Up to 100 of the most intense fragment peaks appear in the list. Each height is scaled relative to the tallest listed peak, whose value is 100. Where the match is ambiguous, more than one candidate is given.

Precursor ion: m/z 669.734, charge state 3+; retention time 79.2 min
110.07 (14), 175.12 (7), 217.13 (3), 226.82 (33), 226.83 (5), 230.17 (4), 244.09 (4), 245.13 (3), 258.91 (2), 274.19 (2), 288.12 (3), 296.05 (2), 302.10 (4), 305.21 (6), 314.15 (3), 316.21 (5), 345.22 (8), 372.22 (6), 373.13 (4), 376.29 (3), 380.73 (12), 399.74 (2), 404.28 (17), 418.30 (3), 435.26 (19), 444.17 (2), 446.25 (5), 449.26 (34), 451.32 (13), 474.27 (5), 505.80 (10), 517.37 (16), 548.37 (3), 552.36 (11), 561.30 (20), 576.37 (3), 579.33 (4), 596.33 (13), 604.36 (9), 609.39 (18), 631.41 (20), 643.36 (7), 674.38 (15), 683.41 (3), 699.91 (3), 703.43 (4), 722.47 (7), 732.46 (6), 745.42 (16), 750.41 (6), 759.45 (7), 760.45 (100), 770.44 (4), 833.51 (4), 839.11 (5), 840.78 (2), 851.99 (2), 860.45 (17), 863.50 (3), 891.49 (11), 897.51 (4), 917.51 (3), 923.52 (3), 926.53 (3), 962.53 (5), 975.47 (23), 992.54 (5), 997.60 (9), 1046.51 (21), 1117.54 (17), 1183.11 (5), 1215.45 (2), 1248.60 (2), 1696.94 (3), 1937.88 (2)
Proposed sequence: [+304.2071]-GIEVGHIFQLGTK[+304.2071] (98%)
Modifications: a TMTpro tag on the N-terminus and a TMTpro tag on K13; Elemental formula: C80[13C]14H153N19[15N]4O24; Monoisotopic mass: 2006.1810 Da; Cleavages seen: 10 of 12; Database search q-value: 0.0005
Interpreted peaks:
  110.07 immonium H
  305.21 whole tag
  449.26 b6 2+
  451.32 y1
  505.80 b7 2+
  552.36 y2
  576.37 a3
  579.33 b8 2+
  604.36 b3
  609.39 y3
  643.36 b9 2+
  699.91 b10 2+
  703.43 b4
  722.47 y4
  732.46 a5
  760.45 b5
  833.51 y5-NH3
  897.51 b6
  997.60 y6
Likely also present: [+304.2071]-VLNEMAADDALSEAVR, 3+, precursor 670.02. Ions: y1 175.12, y2 274.19, y3 345.22, y4 474.27, b2 517.37, y5 561.30, b3 631.41, y6 674.38, y7 745.42, y8 860.45, b5 891.49, b6 962.53, y9 975.47, y10 1046.51, y11 1117.54

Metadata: The digest was prepared with trypsin. Note that the instrument was Orbitrap Fusion Lumos.